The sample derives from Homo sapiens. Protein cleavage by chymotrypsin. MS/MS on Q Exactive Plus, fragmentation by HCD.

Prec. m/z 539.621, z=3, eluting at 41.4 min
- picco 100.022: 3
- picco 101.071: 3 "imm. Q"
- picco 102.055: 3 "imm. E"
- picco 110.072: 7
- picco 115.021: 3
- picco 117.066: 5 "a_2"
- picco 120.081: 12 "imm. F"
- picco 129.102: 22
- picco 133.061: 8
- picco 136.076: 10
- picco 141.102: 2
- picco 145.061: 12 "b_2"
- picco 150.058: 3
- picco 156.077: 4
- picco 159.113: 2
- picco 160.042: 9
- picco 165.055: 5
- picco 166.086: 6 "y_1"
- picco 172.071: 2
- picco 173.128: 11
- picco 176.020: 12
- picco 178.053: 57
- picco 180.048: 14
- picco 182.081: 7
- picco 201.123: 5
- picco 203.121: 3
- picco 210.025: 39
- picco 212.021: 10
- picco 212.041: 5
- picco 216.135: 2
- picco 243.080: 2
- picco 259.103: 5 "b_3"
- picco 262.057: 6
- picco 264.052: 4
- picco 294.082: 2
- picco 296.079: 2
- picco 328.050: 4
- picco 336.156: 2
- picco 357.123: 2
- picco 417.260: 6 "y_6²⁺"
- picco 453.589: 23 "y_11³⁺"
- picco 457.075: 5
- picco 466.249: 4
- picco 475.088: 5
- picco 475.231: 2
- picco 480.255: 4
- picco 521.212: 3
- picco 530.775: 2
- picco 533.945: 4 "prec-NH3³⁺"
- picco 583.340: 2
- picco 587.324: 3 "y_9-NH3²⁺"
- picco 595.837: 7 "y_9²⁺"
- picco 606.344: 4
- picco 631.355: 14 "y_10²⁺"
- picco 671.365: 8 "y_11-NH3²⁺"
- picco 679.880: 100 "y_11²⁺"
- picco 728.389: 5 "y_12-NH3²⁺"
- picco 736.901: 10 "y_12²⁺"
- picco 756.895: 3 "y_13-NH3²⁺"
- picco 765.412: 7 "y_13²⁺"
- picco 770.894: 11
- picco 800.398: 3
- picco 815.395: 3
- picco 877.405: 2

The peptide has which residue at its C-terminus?
Phenylalanine, written F.

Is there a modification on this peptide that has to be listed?
No, there is none to report.

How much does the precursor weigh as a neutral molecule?
The value is 1615.841 Da, the product of (m/z − 1.00728) and 3.

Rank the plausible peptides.
SGNPADLEKRRQVF [99%]